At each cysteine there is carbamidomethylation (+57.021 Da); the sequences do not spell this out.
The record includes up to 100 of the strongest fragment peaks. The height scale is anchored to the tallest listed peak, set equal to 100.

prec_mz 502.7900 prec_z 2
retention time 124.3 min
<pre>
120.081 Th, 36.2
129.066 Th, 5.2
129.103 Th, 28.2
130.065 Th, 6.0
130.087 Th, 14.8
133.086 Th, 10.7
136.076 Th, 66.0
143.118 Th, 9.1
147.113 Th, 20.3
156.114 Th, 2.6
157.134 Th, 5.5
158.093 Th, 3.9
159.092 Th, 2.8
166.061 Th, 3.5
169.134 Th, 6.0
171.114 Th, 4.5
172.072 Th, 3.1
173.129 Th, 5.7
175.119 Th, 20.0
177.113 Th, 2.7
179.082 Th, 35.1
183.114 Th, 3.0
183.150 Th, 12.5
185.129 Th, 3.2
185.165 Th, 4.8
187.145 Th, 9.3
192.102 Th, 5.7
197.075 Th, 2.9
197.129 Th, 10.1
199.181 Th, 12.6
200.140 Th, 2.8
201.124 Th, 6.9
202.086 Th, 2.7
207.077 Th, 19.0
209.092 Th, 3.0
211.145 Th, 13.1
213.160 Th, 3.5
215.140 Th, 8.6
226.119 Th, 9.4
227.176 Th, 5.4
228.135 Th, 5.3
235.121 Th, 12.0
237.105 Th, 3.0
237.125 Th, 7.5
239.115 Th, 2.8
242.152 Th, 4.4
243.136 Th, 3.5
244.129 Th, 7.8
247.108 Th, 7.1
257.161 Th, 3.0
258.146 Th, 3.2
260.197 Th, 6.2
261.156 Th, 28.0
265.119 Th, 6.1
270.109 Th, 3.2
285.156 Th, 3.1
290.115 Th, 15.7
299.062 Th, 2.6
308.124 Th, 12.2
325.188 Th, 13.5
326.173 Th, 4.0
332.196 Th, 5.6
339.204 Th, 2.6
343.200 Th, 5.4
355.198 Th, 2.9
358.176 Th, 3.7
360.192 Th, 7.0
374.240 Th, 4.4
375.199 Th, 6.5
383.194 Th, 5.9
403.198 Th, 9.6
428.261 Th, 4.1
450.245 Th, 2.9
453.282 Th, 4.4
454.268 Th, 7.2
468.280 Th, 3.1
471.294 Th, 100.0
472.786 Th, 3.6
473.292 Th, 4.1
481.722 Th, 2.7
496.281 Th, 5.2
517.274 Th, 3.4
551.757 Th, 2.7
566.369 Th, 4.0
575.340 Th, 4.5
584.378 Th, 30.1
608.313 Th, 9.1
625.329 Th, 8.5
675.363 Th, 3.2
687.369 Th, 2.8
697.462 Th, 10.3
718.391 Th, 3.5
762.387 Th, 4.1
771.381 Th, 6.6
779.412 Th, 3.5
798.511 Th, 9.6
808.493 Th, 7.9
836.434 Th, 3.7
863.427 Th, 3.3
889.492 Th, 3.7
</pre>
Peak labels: {"y1": 147.113, "y2": 261.156, "y3": 374.240, "y4": 471.294, "y5": 584.378, "y6": 697.462, "y7": 798.511, "b1": 207.077, "b2": 308.124, "y1-H2O": 129.103, "y1-NH3": 130.087, "y2-NH3": 244.129, "y4-H2O": 453.282, "y4-NH3": 454.268, "b2-H2O": 290.115, "b3-H2O": 403.198, "a1": 179.082, "IP-CO internal": 183.150, "TI-CO internal": 187.145, "TI-H2O internal": 197.129, "II-CO internal": 199.181, "LN-CO internal": 200.140, "IP internal": 211.145, "TI internal": 215.140, "II internal": 227.176, "LN internal": 228.135, "PLN internal": 325.188, "immonium Y": 136.076}
Candidate: [+43.0058]-YTIIPLNK, probability 99%
Formula: C47H77N11O13
Cleavages seen: 7 of 7
Protein: Structural maintenance of chromosomes protein 2 (SMC2, O95347)
Residues: 573-580
Protein's organism: Homo sapiens
Precursor neutral mass: 1003.565 Da
Order not shown by the fragments: none

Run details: Species: Homo sapiens. Recorded for this sample: run type: fraction series; strain: HEK293; material: cells; dose: 250 µg peptide; fraction: 05. Digestion of the proteins employed trypsin. Peptides were fragmented with HCD.